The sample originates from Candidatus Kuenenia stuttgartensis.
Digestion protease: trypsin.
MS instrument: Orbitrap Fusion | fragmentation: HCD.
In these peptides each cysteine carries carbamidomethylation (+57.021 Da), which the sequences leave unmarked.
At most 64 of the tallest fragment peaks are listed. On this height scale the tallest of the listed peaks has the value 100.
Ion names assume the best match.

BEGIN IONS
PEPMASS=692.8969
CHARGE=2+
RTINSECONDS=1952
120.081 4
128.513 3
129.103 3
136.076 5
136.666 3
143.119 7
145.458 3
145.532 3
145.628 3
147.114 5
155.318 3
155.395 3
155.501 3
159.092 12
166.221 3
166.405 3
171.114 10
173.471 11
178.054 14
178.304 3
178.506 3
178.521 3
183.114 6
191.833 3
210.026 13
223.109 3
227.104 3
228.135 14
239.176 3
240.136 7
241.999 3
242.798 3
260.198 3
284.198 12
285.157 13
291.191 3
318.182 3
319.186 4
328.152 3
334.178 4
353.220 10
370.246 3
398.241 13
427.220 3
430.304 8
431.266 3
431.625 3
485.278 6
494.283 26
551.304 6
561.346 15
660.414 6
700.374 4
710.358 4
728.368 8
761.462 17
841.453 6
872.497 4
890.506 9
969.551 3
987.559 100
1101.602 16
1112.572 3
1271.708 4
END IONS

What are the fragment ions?
147.114: y1 +K, 260.198: y2 +I, 430.304: y4 +GL, 561.346: y5 +M, 660.414: y6 +V, 761.462: y7 +T, 890.506: y8 +E, 987.559: y9 +P, 494.283: y9^2+, 1101.602: y10 +N, 551.304: y10^2+, 1271.708: y12 +GL, 171.114: b2 +LG, 284.198: b3 +L, 398.241: b4 +N, 129.103: y1-H2O, 872.497: y8-H2O, 969.551: y9-H2O, 485.278: y9-H2O^2+, 143.119: a2, 370.246: a4, 227.104: internal-PE, 228.135: internal-LN, 285.157: internal-GLN, 328.152: internal-PET, 427.220: internal-PETV

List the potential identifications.
1. LGLNPETVMGLIK [0.99]

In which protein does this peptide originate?
Pyruvate, phosphate dikinase (ppsA, Q1Q177, Kuenenia stuttgartiensis), residues 114 to 126.

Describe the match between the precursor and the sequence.
The m/z should be 692.8971 in theory, so the error is -0.2 ppm.